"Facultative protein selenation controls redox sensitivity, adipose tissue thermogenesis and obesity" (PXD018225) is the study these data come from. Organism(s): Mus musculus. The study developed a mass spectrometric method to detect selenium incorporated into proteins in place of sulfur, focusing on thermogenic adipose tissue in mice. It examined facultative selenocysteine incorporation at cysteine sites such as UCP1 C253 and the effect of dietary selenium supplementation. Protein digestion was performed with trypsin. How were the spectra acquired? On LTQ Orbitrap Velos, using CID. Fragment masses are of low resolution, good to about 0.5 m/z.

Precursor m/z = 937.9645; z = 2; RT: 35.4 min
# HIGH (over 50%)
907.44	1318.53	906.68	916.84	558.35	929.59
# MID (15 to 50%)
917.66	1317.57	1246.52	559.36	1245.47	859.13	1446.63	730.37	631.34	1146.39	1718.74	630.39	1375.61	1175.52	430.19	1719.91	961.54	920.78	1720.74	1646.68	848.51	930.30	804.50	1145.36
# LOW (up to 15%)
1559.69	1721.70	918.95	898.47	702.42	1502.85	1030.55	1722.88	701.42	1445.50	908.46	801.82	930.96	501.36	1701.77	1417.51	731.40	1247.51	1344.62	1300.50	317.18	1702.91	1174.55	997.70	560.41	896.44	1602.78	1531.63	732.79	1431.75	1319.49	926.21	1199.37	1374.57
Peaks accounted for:
y5+: 558.35
y7+ +GD: 730.37
y8+ +E: 859.13
y10+ +C[Nethylmaleimide]S: 1174.55
y11+ +A: 1245.47
y12+ +E: 1374.57
y13+ +A: 1445.50
b1+ +[TMT6plex]-S: 317.18
b2+ +L: 430.19
b3+ +A: 501.36
b4+ +E: 630.39
b5+ +A: 701.42
b8+ +C[Nethylmaleimide]SE: 1145.36
b10+ +GD: 1317.57
y7+ 13C: 731.40
Putative IDs:
1) [TMT6plex]-SLAEAC[Nethylmaleimide]SEGDVNAVR (99%)
Mods: a TMT 6/10/11-plex tag on the N-terminus and N-ethylmaleimide on C6; Molecular formula: C74[13C]4H128N21[15N]O29S; Calculated monoisotopic mass: 1873.9043 Da; Precursor error: +5.4 ppm; Matched intensity: 23%; Bonds covered: 8 of 14; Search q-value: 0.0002; Protein: Ankyrin repeat domain-containing protein 17 (Ankrd17, Q99NH0); Position in protein: 233-247; Taxon: Mus musculus; Measured neutral mass: 1873.914 Da